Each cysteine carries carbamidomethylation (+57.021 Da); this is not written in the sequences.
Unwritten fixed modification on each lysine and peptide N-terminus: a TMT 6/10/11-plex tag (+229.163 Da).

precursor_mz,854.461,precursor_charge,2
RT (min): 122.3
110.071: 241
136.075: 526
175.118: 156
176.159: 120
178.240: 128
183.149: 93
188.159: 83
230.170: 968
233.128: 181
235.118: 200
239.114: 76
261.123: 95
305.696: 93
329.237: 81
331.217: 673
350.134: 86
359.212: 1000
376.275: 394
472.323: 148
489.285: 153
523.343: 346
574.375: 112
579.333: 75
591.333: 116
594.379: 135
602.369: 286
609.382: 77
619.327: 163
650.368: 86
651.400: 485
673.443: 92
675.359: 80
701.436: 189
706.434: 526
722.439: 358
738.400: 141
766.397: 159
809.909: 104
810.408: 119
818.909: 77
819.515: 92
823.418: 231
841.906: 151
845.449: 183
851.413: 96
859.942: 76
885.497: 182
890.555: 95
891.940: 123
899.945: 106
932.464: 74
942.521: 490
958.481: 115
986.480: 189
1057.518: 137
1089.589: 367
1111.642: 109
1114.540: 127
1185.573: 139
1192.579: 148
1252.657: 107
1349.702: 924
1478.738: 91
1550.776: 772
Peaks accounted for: 376.275 is y1 +K, 523.343 is y2 +F, 594.379 is y3 +A, 651.400 is y4 +G, 722.439 is y5 +A, 885.497 is y6 +Y, 942.521 is y7 +G, 1089.589 is y8 +F, 1252.657 is y9 +Y, 1349.702 is y10 +P, 675.359 is y10++, 359.212 is b1 +E, 619.327 is b3 +PY, 766.397 is b4 +F, 823.418 is b5 +G, 986.480 is b6 +Y, 1057.518 is b7 +A, 1114.540 is b8 +G, 1185.573 is b9 +A, 331.217 is a1, 591.333 is a3, 738.400 is a4, 958.481 is a6, 845.449 is parent-H2O++, 233.128 is int(PY-CO), 261.123 is int(PY), 136.075 is imm. Y, 230.170 is whole tag
Top hit: EPYFGYAGAFK
How sure: 0.99
Other possibilities: none
Modified residues: only the fixed ones; Bonds covered: 10 of 10; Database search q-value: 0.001; Termini: one end was not made by the enzyme

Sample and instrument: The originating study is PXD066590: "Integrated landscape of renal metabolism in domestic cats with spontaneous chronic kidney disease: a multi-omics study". Species sampled: Felis catus. Sample conditions: material: kidney medulla. Proteins were proteolysed with trypsin. MS/MS acquired on Orbitrap Fusion Lumos.